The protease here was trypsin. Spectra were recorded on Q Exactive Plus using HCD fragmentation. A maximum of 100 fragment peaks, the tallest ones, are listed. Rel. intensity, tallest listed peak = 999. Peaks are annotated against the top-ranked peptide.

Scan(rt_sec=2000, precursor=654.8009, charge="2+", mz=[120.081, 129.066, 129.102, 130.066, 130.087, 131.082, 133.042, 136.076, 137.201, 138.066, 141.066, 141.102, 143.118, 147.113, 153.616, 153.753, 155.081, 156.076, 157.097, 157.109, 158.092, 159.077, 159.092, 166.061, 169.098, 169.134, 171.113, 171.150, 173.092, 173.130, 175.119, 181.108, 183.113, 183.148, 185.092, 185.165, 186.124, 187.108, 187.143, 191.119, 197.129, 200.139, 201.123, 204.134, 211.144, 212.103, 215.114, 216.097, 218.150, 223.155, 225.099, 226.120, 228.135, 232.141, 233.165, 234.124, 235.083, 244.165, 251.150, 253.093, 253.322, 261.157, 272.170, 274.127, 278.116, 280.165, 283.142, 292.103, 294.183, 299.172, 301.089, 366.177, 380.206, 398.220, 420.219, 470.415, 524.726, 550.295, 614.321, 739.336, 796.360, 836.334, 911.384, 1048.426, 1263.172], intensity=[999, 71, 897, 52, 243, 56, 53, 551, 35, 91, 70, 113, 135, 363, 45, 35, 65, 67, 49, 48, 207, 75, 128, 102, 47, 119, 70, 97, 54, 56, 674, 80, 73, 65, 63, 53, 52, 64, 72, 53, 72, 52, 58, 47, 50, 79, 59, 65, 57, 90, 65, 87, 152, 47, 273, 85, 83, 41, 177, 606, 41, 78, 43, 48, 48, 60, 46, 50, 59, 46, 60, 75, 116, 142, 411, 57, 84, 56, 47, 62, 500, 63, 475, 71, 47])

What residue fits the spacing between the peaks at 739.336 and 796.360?
The interval measures 57.024 and matches glycine (G), residue mass 57.021.

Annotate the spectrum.
F immonium 120.08 | y1-H2O+ 157.11 | y1-NH3+ 158.09 | y1+ 175.12 | y2-NH3+ 215.11 | y2+ 232.14 | a2+ 233.17 | b2+ 261.16 | internal LHD 366.18 | b3-H2O+ 380.21 | b3+ 398.22 | y4+ 420.22 | y10++ 524.73 | y7+ 739.34 | y8+ 796.36 | y9+ 911.38

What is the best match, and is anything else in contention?
FLHDGGFDSTGR
Match confidence: 99%